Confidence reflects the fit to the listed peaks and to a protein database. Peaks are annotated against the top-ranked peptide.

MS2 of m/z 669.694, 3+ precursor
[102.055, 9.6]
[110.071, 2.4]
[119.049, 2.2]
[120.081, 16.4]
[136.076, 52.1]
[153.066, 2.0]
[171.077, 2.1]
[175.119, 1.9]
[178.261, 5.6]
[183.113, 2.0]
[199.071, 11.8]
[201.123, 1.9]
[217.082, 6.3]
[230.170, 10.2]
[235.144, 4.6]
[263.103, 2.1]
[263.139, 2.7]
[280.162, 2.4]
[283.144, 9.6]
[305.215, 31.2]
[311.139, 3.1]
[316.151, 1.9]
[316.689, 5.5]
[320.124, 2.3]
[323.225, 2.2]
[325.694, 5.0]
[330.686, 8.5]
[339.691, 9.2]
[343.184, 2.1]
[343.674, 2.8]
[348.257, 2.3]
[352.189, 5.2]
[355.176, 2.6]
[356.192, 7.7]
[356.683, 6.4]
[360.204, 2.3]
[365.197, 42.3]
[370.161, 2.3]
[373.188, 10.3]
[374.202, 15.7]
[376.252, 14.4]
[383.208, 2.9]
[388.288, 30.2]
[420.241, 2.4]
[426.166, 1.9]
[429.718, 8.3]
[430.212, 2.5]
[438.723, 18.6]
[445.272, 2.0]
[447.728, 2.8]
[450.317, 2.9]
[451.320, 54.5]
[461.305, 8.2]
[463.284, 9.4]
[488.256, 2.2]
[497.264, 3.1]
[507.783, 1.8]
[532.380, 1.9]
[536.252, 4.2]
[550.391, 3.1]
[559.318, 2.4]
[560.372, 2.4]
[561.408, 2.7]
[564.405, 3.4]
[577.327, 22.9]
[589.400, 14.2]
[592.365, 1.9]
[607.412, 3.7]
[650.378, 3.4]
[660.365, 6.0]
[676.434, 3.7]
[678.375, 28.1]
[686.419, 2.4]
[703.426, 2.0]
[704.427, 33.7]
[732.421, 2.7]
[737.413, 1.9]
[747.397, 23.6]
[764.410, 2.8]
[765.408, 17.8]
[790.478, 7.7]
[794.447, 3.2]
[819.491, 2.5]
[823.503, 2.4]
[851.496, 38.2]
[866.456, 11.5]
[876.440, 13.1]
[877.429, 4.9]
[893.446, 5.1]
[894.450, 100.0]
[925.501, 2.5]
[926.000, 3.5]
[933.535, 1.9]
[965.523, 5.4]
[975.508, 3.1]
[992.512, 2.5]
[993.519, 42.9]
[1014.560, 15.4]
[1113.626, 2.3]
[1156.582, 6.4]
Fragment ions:
451.320,y1
550.391,y2
607.412,y3
704.427,y4
851.496,y5
1014.560,y6
507.783,y6++
1113.626,y7
376.252,b1
463.284,b2
577.327,b3
678.375,b4
765.408,b5
894.450,b6
993.519,b7
1156.582,b8
532.380,y2-H2O
589.400,y3-H2O
686.419,y4-H2O
445.272,b2-H2O
559.318,b3-H2O
660.365,b4-H2O
747.397,b5-H2O
876.440,b6-H2O
877.429,b6-NH3
975.508,b7-H2O
348.257,a1
650.378,a4
737.413,a5
866.456,a6
965.523,a7
199.071,int(SE-H2O)
217.082,int(SE)
235.144,int(VY-CO)
263.139,int(VY)
283.144,int(YF-CO)
311.139,int(YF)
316.151,int(SEV)
102.055,imm E
120.081,imm F
136.076,imm Y
305.215,cleaved tag
Interpretation: [TMTpro]-ASNTSEVYFD[Dehydrated]GVK[TMTpro] (prob. 80%); or something unlisted (prob. 20%)
Measured neutral mass: 2006.060 Da

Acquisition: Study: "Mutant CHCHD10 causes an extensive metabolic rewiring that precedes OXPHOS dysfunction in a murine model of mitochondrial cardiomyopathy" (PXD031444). Sample organism: Mus musculus. The sample: material: heart. Protease used: trypsin. Instrument: Orbitrap Fusion Lumos, HCD.